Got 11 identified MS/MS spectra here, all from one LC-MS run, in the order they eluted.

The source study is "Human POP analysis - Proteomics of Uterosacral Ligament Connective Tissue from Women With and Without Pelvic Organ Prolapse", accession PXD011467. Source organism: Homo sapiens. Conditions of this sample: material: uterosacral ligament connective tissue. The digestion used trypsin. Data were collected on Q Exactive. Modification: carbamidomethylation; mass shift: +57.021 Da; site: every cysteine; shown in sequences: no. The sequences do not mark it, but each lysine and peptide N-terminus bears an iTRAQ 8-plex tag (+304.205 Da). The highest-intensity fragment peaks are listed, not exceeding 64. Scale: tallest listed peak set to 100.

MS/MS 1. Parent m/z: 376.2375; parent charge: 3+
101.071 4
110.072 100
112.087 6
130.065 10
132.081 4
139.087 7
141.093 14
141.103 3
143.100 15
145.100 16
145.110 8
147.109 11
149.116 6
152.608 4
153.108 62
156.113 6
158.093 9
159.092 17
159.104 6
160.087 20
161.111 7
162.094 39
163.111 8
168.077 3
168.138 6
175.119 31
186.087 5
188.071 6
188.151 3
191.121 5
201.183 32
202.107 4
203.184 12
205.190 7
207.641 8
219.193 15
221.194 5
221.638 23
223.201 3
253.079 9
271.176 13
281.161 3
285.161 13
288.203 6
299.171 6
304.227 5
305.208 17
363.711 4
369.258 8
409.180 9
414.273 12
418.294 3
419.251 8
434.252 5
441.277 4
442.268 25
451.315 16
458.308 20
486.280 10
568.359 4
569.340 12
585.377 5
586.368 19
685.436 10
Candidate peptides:
- HVQGILR [very likely]
Calculated monoisotopic mass: 1125.6925 Da
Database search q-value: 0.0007
Observed mass: 1125.691 Da
Residues the ladder does not order: none
Peak assignments: 101.07 (imm(Q)) | 110.07 (imm(H)) | 112.09 (imm(R-NH3)) | 158.09 (y1-NH3) | 175.12 (y1) | 221.64 (b1++) | 271.18 (b2++) | 288.20 (y2) | 299.17 (internal-QGI) | 363.71 (b4++) | 414.27 (a1) | 441.28 (y4-NH3) | 442.27 (b1) | 458.31 (y4) | 569.34 (y5-NH3) | 586.37 (y5) | 685.44 (y6)

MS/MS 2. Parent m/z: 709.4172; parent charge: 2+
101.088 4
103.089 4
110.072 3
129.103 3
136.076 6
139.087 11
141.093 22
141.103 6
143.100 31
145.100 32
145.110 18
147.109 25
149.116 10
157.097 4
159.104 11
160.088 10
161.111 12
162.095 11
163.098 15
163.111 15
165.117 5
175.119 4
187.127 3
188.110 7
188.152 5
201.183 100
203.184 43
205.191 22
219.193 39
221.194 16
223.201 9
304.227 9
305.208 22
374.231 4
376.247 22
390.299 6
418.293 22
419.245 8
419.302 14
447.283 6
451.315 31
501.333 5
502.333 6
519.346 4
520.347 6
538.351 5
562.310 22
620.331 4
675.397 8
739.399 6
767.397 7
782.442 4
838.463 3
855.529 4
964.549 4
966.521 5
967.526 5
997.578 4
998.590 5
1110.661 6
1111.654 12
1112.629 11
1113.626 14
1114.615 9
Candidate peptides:
- NSGGFLSK [very likely]
Calculated monoisotopic mass: 1416.8186 Da
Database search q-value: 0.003
Observed mass: 1416.820 Da
Residues the ladder does not order: N1-G3
Peak assignments: 451.32 (y1) | 520.35 (y2-H2O) | 538.35 (y2) | 620.33 (b4) | 767.40 (b5) | 855.53 (y5) | 967.53 (b7)

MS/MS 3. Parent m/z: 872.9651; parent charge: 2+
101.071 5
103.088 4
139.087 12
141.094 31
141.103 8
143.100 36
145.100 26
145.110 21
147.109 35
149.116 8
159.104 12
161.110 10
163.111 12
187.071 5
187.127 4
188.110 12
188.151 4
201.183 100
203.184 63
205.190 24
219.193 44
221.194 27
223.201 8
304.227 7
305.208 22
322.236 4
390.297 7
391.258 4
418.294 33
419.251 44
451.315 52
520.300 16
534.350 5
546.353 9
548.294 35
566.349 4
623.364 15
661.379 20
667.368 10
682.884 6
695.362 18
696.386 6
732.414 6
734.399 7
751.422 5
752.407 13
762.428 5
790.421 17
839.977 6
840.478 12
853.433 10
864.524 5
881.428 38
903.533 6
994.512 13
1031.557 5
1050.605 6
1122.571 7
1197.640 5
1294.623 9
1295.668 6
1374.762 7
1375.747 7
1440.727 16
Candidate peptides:
- NEFGEIQGDK [near certain]
Calculated monoisotopic mass: 1743.9253 Da
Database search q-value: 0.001
Observed mass: 1743.916 Da
Residues the ladder does not order: G4-E5
Peak assignments: 101.07 (imm(Q)) | 391.26 (a1) | 419.25 (b1) | 451.32 (y1) | 520.30 (a2) | 548.29 (b2) | 566.35 (y2) | 623.36 (y3) | 667.37 (a3) | 695.36 (b3) | 734.40 (y4-NH3) | 751.42 (y4) | 853.43 (a5) | 881.43 (b5) | 994.51 (b6) | 1122.57 (b7) | 1197.64 (y8) | 1294.62 (b9)

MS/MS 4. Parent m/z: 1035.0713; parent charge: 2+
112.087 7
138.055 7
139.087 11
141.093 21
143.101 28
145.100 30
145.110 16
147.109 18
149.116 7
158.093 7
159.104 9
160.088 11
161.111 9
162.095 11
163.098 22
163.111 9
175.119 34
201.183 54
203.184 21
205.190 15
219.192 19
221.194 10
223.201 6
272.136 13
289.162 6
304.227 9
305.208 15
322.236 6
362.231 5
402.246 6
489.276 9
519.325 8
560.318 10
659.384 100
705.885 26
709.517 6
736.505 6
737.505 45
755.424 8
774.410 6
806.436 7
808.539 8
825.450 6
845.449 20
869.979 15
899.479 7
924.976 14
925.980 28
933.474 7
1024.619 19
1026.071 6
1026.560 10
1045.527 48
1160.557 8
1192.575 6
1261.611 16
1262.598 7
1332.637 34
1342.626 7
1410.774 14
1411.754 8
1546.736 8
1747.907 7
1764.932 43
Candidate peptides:
- KATDAEADVASLNR [near certain]
Calculated monoisotopic mass: 2068.1374 Da
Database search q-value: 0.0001
Observed mass: 2068.128 Da
Residues the ladder does not order: A5-E6
Peak assignments: 112.09 (imm(R-NH3)) | 158.09 (y1-NH3) | 175.12 (y1) | 272.14 (y2-NH3) | 289.16 (y2) | 402.25 (y3) | 489.28 (y4) | 560.32 (y5) | 659.38 (y6) | 705.89 (b8++) | 709.52 (a1) | 737.51 (b1) | 755.42 (b9++) | 774.41 (y7) | 808.54 (b2) | 825.45 (b11-H2O++) | 845.45 (y8) | 1024.62 (b4) | 1026.07 (precursor-H2O++) | 1026.56 (precursor-NH3++) | 1045.53 (y10) | 1160.56 (y11) | 1261.61 (y12) | 1332.64 (y13) | 1410.77 (b8)

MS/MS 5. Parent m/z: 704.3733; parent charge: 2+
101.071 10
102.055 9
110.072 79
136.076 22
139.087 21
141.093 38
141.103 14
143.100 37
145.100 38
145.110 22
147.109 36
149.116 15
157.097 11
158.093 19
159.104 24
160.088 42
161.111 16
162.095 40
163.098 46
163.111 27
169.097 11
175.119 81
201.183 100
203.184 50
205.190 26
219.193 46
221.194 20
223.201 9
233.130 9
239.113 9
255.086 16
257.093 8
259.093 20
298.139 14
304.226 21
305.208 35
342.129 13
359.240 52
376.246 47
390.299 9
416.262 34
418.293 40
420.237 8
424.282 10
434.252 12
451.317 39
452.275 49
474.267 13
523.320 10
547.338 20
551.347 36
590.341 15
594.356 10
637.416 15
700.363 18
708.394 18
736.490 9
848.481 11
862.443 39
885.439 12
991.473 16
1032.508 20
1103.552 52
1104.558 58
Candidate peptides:
- AFANPEDALR [very likely]
Calculated monoisotopic mass: 1406.7461 Da
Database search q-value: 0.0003
Observed mass: 1406.732 Da
Residues the ladder does not order: P5-E6, A8-L9
Peak assignments: 102.06 (imm(E)) | 158.09 (y1-NH3) | 175.12 (y1) | 342.13 (internal-PED) | 359.24 (y3) | 376.25 (b1) | 474.27 (y4) | 523.32 (b2) | 594.36 (b3) | 700.36 (y6) | 708.39 (b4) | 885.44 (y8) | 1032.51 (y9)

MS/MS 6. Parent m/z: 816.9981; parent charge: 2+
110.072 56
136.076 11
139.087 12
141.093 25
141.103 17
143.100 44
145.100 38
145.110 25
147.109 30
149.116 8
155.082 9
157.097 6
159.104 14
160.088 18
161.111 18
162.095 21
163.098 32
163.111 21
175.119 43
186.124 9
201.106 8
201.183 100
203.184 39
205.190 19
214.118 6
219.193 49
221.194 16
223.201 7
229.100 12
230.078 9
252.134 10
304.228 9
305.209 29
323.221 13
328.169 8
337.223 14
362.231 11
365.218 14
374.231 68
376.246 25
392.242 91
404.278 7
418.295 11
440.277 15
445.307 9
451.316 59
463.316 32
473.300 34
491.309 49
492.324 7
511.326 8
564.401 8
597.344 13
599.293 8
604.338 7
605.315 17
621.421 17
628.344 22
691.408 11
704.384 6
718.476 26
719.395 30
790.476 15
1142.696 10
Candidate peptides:
- SVPMVPPGIK [near certain]
Calculated monoisotopic mass: 1631.9894 Da
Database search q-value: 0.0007
Observed mass: 1631.982 Da
Residues the ladder does not order: P3-M4, V5-P6
Peak assignments: 252.13 (internal-PPG) | 305.21 (cleaved tag) | 328.17 (internal-VPM) | 365.22 (internal-PPGI) | 392.24 (b1) | 451.32 (y1) | 463.32 (a2) | 473.30 (b2-H2O) | 491.31 (b2) | 564.40 (y2) | 621.42 (y3) | 691.41 (a4) | 718.48 (y4) | 719.40 (b4) | 1142.70 (y8)

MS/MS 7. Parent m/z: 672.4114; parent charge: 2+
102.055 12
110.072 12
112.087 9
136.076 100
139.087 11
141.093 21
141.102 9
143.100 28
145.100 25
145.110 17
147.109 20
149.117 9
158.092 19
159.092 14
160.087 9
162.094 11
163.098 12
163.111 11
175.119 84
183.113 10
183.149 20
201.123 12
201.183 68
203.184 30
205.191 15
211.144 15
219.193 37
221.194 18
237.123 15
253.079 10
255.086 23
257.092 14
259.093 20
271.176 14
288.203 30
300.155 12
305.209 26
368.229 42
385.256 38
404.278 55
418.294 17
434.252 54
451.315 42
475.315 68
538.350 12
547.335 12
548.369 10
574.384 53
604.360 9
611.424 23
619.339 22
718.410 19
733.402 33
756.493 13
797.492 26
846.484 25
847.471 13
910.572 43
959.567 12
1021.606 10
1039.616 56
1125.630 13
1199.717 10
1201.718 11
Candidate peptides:
- ELGELIPLR [near certain]
Calculated monoisotopic mass: 1342.8127 Da
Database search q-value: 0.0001
Observed mass: 1342.808 Da
Residues the ladder does not order: none
Peak assignments: 102.06 (imm(E)) | 112.09 (imm(R-NH3)) | 158.09 (y1-NH3) | 175.12 (y1) | 271.18 (y2-NH3) | 288.20 (y2) | 300.16 (internal-LGE) | 368.23 (y3-NH3) | 385.26 (y3) | 434.25 (b1) | 547.34 (b2) | 604.36 (b3) | 611.42 (y5) | 733.40 (b4) | 797.49 (y7) | 846.48 (b5) | 910.57 (y8) | 959.57 (b6)

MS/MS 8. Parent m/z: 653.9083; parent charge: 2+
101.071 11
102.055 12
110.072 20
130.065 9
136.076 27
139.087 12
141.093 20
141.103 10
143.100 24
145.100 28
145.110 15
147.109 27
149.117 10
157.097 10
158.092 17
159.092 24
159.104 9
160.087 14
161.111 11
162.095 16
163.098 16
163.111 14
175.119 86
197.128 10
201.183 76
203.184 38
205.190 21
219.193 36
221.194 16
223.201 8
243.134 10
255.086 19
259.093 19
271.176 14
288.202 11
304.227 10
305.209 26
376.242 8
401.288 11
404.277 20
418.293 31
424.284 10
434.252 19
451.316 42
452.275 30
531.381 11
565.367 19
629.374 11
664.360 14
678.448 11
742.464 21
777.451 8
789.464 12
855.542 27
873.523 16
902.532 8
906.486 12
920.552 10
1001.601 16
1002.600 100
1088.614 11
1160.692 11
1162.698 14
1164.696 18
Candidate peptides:
- FLIQNVLR [near certain]
Calculated monoisotopic mass: 1305.8076 Da
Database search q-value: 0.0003
Observed mass: 1305.802 Da
Residues the ladder does not order: Q4-N5
Peak assignments: 101.07 (imm(Q)) | 158.09 (y1-NH3) | 175.12 (y1) | 271.18 (y2-NH3) | 288.20 (y2) | 424.28 (a1) | 452.28 (b1) | 565.37 (b2) | 629.37 (y5) | 678.45 (b3) | 742.46 (y6) | 855.54 (y7) | 902.53 (b5-H2O) | 920.55 (b5) | 1001.60 (b6-H2O) | 1002.60 (b6-NH3)

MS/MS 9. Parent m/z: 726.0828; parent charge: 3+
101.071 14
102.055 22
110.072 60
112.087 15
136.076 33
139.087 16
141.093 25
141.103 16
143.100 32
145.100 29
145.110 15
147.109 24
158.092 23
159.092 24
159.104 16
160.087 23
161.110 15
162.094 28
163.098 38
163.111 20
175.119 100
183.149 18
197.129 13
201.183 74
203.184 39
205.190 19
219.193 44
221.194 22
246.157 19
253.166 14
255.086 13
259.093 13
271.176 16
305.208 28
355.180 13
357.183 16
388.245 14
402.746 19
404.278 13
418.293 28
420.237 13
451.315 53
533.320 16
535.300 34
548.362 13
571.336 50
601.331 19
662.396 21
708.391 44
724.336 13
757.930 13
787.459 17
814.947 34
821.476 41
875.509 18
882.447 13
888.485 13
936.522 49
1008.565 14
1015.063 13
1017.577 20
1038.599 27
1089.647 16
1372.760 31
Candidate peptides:
- TELRPGETLNVNFLLR [near certain]
Calculated monoisotopic mass: 2175.2319 Da
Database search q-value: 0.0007
Observed mass: 2175.227 Da
Residues the ladder does not order: T1-E2, L3-R4, P5-E7, T8-L9
Peak assignments: 102.06 (imm(E)) | 112.09 (imm(R-NH3)) | 158.09 (y1-NH3) | 175.12 (y1) | 271.18 (y2-NH3) | 402.75 (b4++) | 535.30 (b2) | 548.36 (y4) | 601.33 (y10-NH3++) | 662.40 (y5) | 708.39 (b10++) | 757.93 (b11++) | 787.46 (b4-NH3) | 814.95 (b12++) | 821.48 (y14++) | 875.51 (y7) | 888.49 (b13++) | 936.52 (b14-NH3++) | 1089.65 (y9) | 1372.76 (y12)

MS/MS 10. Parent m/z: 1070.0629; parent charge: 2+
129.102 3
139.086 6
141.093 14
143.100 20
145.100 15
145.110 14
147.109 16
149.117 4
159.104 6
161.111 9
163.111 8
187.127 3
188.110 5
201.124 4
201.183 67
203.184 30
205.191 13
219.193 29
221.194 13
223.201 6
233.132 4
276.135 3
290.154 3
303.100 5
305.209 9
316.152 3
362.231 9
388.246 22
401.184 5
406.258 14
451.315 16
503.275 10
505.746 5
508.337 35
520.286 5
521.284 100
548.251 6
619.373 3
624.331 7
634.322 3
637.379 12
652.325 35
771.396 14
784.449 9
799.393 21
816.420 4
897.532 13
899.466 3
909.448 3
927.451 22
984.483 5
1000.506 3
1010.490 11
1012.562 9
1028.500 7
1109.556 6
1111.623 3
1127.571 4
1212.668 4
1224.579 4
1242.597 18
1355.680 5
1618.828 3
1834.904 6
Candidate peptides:
- TDMFQTVDLFEGK [near certain]
Calculated monoisotopic mass: 2138.1179 Da
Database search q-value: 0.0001
Observed mass: 2138.111 Da
Residues the ladder does not order: none
Peak assignments: 201.12 (internal-TV) | 276.14 (internal-FQ) | 305.21 (cleaved tag) | 406.26 (b1) | 451.32 (y1) | 503.28 (b2-H2O) | 508.34 (y2) | 521.28 (b2) | 619.37 (y3-H2O) | 624.33 (a3) | 634.32 (b3-H2O) | 637.38 (y3) | 652.33 (b3) | 771.40 (a4) | 784.45 (y4) | 799.39 (b4) | 897.53 (y5) | 909.45 (b5-H2O) | 927.45 (b5) | 1000.51 (a6) | 1010.49 (b6-H2O) | 1012.56 (y6) | 1028.50 (b6) | 1109.56 (b7-H2O) | 1111.62 (y7) | 1127.57 (b7) | 1212.67 (y8) | 1224.58 (b8-H2O) | 1242.60 (b8) | 1355.68 (b9) | 1618.83 (y11)

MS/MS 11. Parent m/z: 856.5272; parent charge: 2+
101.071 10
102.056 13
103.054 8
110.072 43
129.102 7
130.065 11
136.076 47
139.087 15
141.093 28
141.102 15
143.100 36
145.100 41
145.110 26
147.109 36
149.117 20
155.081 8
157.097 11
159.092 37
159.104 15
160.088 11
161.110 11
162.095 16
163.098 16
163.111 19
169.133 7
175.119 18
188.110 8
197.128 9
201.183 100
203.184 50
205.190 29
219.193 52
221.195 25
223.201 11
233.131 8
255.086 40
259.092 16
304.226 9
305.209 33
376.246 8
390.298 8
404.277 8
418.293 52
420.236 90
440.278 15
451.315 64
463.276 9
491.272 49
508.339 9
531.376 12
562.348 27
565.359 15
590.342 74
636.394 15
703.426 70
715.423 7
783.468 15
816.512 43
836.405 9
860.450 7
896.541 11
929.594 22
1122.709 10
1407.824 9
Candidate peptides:
- DAVLLLFANK [near certain]
Calculated monoisotopic mass: 1711.0494 Da
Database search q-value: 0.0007
Observed mass: 1711.040 Da
Residues the ladder does not order: none
Peak assignments: 305.21 (cleaved tag) | 420.24 (b1) | 451.32 (y1) | 463.28 (a2) | 491.27 (b2) | 562.35 (a3) | 565.36 (y2) | 590.34 (b3) | 636.39 (y3) | 703.43 (b4) | 783.47 (y4) | 816.51 (b5) | 896.54 (y5) | 929.59 (b6) | 1122.71 (y7)